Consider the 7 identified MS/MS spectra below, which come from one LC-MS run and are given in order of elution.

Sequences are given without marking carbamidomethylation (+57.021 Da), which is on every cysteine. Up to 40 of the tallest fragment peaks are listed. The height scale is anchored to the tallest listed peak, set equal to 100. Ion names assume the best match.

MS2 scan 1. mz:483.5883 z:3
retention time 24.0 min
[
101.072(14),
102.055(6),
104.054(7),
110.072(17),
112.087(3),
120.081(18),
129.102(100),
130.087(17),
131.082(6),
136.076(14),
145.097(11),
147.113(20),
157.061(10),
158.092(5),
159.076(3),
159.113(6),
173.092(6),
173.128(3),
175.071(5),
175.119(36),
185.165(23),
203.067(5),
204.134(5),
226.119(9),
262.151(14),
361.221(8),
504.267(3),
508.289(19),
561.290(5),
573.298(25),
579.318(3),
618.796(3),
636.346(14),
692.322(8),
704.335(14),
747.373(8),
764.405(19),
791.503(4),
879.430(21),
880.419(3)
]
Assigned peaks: y1 +R (175.119), y4 +EKF (579.318), y6 +NA (764.405), y7 +D (879.430), y8^2+ +K (504.267), y9^2+ +N (561.290), y10^2+ +D (618.796), y1-NH3 (158.092), y6-NH3 (747.373), a2 (185.165), immonium E (102.055), immonium R-NH3 (112.087), immonium F (120.081)
Likeliest peptide: VIDNKDNAEKFR
Reliability: very strong
PTMs: none; Monoisotopic mass: 1447.7419 Da; Precursor mass error: +0.8 ppm; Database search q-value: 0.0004; Species: Arabidopsis thaliana

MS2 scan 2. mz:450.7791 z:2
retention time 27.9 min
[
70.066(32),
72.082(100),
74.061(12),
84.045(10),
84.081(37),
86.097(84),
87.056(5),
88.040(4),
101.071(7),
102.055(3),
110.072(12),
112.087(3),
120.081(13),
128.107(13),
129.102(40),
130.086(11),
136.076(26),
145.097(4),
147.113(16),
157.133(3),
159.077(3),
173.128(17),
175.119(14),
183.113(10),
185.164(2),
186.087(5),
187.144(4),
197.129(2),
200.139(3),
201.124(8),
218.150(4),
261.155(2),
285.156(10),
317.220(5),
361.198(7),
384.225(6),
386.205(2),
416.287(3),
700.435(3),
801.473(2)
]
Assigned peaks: y1 +K (147.113), y2 +A (218.150), y3 +V (317.220), y4 +V (416.287), y7 +ANV (700.435), b2 +VT (201.124), b4 +AN (386.205), y1-H2O (129.102), y1-NH3 (130.086), y2-H2O (200.139), b2-H2O (183.113), a2 (173.128), internal ANV (285.156), internal ANVV (384.225), immonium V (72.082), immonium T (74.061), immonium K-NH3 (84.081), immonium N (87.056)
Likeliest peptide: VTANVVVAK
Reliability: very strong
PTMs: none; Monoisotopic mass: 899.5440 Da; Precursor mass error: -0.4 ppm; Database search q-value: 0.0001

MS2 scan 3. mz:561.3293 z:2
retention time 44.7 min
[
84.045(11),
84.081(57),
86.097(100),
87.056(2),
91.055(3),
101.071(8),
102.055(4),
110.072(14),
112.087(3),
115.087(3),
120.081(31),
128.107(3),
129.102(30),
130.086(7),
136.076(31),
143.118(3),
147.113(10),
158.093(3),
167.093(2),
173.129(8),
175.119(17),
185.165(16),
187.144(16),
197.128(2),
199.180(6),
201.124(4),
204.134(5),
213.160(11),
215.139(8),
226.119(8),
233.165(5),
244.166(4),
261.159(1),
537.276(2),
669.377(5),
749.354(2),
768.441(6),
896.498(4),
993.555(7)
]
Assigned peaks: y1 +R (175.119), y5 (669.377), y6 +V (768.441), y7 +Q (896.498), y8 +P (993.555), y1-NH3 (158.093), immonium Q-NH3 (84.045), immonium K-NH3 (84.081), immonium L/I (86.097), immonium Q (101.071), immonium R-NH3 (112.087), immonium F (120.081)
Likeliest peptide: KPQVFISFR
Reliability: very strong
PTMs: none; Monoisotopic mass: 1120.6393 Da; Precursor mass error: +4.2 ppm; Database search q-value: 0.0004

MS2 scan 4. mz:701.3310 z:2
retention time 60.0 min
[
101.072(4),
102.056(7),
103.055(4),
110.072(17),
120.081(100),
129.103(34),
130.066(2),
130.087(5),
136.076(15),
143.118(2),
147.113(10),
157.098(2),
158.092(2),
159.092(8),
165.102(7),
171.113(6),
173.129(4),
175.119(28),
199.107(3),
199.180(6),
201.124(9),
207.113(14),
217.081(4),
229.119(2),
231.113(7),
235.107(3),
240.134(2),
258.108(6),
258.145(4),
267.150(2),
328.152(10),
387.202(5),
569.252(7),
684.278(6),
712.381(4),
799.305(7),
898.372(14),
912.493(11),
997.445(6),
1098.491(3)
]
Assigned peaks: y1 +R (175.119), y4 +CSF (569.252), y5 +D (684.278), y6 +D (799.305), y7 +V (898.372), y8 +V (997.445), y9 +T (1098.491), b2 +GV (157.098), y1-NH3 (158.092), b4-H2O (387.202), a2 (129.103), internal TV-CO (173.129), internal TV (201.124), internal SF-CO (207.113), internal SF (235.107), immonium F (120.081)
Likeliest peptide: GVFTVVDDCSFR
Reliability: strong
PTMs: only the fixed ones; Monoisotopic mass: 1400.6395 Da; Precursor mass error: +5.7 ppm; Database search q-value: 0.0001

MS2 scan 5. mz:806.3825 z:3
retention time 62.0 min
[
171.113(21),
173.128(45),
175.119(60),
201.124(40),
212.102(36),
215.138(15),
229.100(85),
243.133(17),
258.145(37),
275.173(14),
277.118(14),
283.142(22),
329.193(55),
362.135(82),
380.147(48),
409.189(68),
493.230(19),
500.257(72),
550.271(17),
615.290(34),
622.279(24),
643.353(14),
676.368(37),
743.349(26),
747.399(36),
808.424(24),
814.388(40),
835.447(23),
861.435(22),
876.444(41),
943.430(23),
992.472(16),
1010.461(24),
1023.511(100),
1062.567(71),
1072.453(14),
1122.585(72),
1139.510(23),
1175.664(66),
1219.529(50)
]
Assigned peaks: y1 +R (175.119), y3 +PG (329.193), y5 +GN (500.257), y6 +D (615.290), y7 +Q (743.349), y8 +A (814.388), y9 +E (943.430), y10 +E (1072.453), y11 +F (1219.529), b2 +VA (171.113)
Likeliest peptide: VANDVETEQIVFEEAQDGNPGR
Reliability: strong
PTMs: none; Monoisotopic mass: 2416.1143 Da; Precursor mass error: +4.7 ppm; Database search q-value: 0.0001

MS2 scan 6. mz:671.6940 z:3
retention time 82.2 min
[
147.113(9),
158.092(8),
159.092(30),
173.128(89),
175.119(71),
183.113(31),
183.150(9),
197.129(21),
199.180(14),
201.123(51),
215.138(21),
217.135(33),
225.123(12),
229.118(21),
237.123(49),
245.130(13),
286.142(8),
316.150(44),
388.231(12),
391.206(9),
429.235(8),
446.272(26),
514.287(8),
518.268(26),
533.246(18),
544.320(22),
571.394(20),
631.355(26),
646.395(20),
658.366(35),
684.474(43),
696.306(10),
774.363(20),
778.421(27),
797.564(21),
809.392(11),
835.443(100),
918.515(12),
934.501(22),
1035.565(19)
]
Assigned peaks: y1 +R (175.119), y4 +QQS (518.268), y5 +I (631.355), y6 +F (778.421), y7 +G (835.443), y9 +TV (1035.565), b2 +SI (201.123), b3 +D (316.150), b4 +L (429.235), y1-NH3 (158.092), b2-H2O (183.113), a2 (173.128), internal IT-H2O (197.129), internal IT (215.138), internal ID (229.118)
Likeliest peptide: SIDLITTAYTVGFIQQSR
Reliability: very strong
PTMs: none; Monoisotopic mass: 2012.0579 Da; Precursor mass error: +1.1 ppm; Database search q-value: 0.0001

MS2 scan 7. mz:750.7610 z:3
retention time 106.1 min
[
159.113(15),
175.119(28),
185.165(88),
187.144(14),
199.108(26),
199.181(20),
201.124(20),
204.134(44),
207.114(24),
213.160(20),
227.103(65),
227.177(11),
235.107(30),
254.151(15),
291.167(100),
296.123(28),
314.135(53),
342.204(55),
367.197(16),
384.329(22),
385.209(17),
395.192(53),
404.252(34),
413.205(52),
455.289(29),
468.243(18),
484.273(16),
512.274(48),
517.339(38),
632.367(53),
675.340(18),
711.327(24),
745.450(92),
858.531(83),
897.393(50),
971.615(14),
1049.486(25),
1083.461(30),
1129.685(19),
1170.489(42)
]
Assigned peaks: y2 +GK (204.134), y3 +S (291.167), y4 +L (404.252), y5 +L (517.339), y6 +D (632.367), y7 +L (745.450), y8 +L (858.531), y9 +L (971.615), y11 +GT (1129.685), b2 +VI (213.160), a2 (185.165), internal PE-CO (199.108), internal LL-CO (199.181), internal LS (201.124), internal SF-CO (207.114), internal PE (227.103), internal LL (227.177), internal SF (235.107), internal PES-H2O (296.123), internal PES (314.135), internal LLD (342.204), internal PESV (413.205), internal LLLD (455.289), internal PESVV (512.274), internal PESVVY (675.340)
Likeliest peptide: VIPESVVYSFGTLLLDLLSGK
Reliability: very strong
PTMs: none; Monoisotopic mass: 2249.2559 Da; Precursor mass error: +2.3 ppm; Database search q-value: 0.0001

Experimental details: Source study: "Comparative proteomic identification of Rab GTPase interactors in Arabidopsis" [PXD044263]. Sampled organism(s): Arabidopsis thaliana. Conditions of this sample: strain: Col-0; material: roots; treatment: naphthyl acetic acid; dose: 5 µM; time: 3 days after treatment (17 days growth); medium: 0.3x Murashige and Skoog, 1% sucrose, liquid; extract: anti-GFP co-immunoprecipitation of crosslinked microsomes. Digestion: trypsin. Acquisition was done on Q Exactive.